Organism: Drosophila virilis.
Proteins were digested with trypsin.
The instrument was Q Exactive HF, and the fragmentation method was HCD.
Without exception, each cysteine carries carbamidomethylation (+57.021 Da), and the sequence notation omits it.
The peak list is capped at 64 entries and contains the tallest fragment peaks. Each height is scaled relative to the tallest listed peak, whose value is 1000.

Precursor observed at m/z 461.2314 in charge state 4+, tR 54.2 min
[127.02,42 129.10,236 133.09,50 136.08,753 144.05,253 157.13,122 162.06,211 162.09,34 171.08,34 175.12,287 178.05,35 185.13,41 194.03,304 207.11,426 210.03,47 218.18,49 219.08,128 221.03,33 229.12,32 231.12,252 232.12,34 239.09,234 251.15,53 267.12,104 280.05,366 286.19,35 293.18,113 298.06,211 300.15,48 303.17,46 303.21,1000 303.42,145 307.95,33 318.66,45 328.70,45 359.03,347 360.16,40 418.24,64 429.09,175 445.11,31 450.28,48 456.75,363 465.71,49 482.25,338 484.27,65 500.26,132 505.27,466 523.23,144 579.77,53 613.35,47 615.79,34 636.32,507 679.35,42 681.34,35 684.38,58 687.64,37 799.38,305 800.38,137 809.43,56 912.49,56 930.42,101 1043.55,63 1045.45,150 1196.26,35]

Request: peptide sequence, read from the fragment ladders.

Since the precursor at m/z 461.2314 has charge 4+, its neutral mass is 1840.896 Da.

Reading from the C-terminal end, the y series starts at water plus a proton (19.018):
y1 175.12: +156.10 = R
y2 303.21: +128.09 = K
y3 418.24: +115.03 = D
y4 505.27: +87.03 = S
y5 636.32: +131.05 = M
y6 799.38: +163.06 = Y
y7 930.42: +131.04 = M
y8 1045.45: +115.03 = D
What remains between the final y ion and the whole peptide (MH+)? 796.45 = a gap of unknown composition

The b series goes from the N-terminus, and its starting value is a proton (1.007):
b(n) 500.26: +499.25 = a gap of unknown composition
b(n) 613.35: +113.09 = L/I
b(n) 684.38: +71.03 = A
b(n) 912.49: +228.11 = perhaps D + L/I, or E + V, or M + P (order unknown)
b(n) 1043.55: +131.06 = M

Given the precursor mass, the b ion at 684.38 and the y ion at 1045.45 break bonds that are 113.08 apart: L/I

Sequence with mass gaps: {499.25}LALDMYMSDKR. Any L could be I.

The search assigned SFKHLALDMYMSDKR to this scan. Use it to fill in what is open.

SFKH weighs 499.254, for the gap of 499.25.
Calculated mass 1840.896 Da; observed 1840.896 Da.

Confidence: firm, 99%
Annotation: 303.21 y2; 136.08 Imm-Y; 636.32 y5; 505.27 y4; 207.11 a2; 456.75 b8(2+); 482.25 b4-H2O; 799.38 y6; 175.12 y1; 1045.45 y8; 523.23 y8(2+); 500.26 b4; 219.08 int MS; 157.13 int LA-CO; 930.42 y7; 418.24 y3; 1043.55 b9; 684.38 b6; 912.49 b8; 251.15 int HL; 579.77 y9(2+); 465.71 y7(2+); 300.15 int ALD; 450.28 int KHLA; 613.35 b5; 318.66 y5(2+); 185.13 int LA; 360.16 int LDM; 286.19 y2-NH3; 229.12 int LD